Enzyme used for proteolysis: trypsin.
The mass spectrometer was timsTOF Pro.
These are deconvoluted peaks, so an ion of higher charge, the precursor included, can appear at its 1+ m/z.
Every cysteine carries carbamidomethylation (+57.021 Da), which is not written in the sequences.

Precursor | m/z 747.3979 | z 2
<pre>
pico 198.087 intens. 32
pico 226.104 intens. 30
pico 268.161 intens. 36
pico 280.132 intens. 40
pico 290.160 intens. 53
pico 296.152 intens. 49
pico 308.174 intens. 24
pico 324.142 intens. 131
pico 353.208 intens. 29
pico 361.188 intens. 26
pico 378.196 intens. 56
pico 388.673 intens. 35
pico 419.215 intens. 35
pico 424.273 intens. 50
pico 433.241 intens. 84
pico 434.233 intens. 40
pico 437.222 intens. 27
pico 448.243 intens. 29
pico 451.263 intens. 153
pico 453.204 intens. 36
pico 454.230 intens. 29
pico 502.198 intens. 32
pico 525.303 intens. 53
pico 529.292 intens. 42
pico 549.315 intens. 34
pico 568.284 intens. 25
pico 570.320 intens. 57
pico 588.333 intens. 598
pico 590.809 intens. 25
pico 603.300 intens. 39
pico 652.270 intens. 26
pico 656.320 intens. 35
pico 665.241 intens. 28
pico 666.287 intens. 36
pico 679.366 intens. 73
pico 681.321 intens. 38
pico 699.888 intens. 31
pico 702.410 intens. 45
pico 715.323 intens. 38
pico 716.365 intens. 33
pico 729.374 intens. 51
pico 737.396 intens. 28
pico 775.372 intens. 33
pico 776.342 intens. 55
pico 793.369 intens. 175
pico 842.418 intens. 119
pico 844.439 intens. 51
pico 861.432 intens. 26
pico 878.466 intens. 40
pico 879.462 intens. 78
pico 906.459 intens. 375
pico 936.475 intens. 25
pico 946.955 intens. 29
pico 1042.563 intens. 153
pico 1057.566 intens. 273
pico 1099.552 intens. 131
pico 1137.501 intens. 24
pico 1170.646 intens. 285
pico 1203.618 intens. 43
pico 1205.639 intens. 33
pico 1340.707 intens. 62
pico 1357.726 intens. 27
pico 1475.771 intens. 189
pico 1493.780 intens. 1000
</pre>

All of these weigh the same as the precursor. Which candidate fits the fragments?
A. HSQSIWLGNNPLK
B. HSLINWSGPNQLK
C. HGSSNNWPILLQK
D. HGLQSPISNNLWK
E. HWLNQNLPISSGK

The answer is E. Totals of matched b and y ions: 0 for A, 1 for B, 0 for C, 1 for D and 10 for E.

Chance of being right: 0.99
Annotation:
1493.78	prec
588.33	y6
906.46	b7
1170.65	y11
1057.57	y10
793.37	b6
324.14	b2
1099.55	b9-17
570.32	y6-18
378.20	y4
776.34	b6-17
296.15	a2
1203.62	b10
529.29	y10(2+)
388.67	b6-17(2+)
419.22	b3-18
775.37	b6-18
437.22	b3